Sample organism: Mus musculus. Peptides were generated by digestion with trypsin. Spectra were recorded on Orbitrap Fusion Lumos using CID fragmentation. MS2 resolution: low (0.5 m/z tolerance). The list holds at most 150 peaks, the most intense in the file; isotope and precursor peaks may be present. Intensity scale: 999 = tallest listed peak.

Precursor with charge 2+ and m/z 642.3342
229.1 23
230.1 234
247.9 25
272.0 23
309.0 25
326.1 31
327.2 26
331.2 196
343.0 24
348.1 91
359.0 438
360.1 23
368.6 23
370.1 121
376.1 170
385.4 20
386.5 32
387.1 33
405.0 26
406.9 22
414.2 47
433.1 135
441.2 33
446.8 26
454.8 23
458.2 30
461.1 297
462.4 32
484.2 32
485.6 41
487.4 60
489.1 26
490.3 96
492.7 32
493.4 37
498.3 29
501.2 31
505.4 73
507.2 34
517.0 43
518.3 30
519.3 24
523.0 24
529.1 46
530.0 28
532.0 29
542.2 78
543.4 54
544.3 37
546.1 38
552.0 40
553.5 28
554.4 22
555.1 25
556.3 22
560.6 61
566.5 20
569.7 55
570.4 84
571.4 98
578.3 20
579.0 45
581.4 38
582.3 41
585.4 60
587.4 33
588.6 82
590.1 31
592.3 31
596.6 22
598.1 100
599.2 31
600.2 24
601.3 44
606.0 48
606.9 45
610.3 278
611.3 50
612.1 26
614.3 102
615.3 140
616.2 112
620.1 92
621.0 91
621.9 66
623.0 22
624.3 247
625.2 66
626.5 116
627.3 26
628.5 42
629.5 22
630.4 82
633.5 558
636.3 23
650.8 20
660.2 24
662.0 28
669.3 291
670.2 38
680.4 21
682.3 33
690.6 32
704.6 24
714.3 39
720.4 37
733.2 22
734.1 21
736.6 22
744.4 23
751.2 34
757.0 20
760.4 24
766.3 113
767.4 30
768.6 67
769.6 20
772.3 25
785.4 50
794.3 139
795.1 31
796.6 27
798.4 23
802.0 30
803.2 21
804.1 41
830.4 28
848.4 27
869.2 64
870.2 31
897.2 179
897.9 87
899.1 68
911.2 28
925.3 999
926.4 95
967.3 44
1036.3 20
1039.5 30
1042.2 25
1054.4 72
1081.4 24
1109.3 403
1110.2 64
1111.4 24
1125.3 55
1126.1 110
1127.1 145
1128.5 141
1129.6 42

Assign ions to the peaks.
331.2	a(1)
359.0	b(1)
360.1	b(1) iso1
370.1	y(3)-17
387.1	y(3)
542.2	a(3)
570.4	b(3)
598.1	y(5)-17
599.2	y(5)-17 iso1
615.3	y(5)
633.5	parent-18^2+
669.3	b(4)
670.2	b(4) iso1
714.3	y(6)
766.3	b(5)
767.4	b(5) iso1
897.2	b(6)
925.3	y(8)
926.4	y(8) iso1
1109.3	b(8)
1110.2	b(8) iso1

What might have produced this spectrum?
(tmt)-EPNVPMPDR, 98%

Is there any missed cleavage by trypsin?
None present.

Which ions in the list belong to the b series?
b1, b3, b4, b5, b6 and b8.

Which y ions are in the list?
y3, y5, y6 and y8.

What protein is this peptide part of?
1-phosphatidylinositol 4,5-bisphosphate phosphodiesterase beta-3 (Plcb3, P51432), residues 546 to 554.